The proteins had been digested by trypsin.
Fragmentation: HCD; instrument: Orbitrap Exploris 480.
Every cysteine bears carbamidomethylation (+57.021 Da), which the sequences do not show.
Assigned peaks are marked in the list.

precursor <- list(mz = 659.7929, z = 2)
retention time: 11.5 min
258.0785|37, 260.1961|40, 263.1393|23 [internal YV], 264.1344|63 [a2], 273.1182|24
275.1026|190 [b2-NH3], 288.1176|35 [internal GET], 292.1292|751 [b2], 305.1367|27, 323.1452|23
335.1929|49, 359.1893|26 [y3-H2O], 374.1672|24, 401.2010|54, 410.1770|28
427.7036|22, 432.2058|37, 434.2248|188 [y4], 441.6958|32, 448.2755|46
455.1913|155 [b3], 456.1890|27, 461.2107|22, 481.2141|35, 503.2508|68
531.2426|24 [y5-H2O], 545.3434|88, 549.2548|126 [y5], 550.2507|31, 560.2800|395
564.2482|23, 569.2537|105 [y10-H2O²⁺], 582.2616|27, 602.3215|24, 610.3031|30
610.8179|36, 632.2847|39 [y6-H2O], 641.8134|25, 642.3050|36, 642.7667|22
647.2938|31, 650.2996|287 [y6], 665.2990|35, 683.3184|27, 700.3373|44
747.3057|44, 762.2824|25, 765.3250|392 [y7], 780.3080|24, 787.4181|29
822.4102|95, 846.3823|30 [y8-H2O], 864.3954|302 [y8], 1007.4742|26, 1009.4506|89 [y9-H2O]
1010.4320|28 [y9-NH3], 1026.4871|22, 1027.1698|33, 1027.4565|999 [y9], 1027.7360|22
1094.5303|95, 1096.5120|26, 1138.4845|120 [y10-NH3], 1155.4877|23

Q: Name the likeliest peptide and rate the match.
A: YQYVDTN[Deamidated]GETK
Match confidence: secure

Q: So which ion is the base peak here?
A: The signal at m/z 1027.4565 corresponds to y9, namely the last 9 residues (YVDTNGETK), charge 1+.

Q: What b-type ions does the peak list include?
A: b2 and b3.

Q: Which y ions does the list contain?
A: y4, y5, y6, y7, y8 and y9.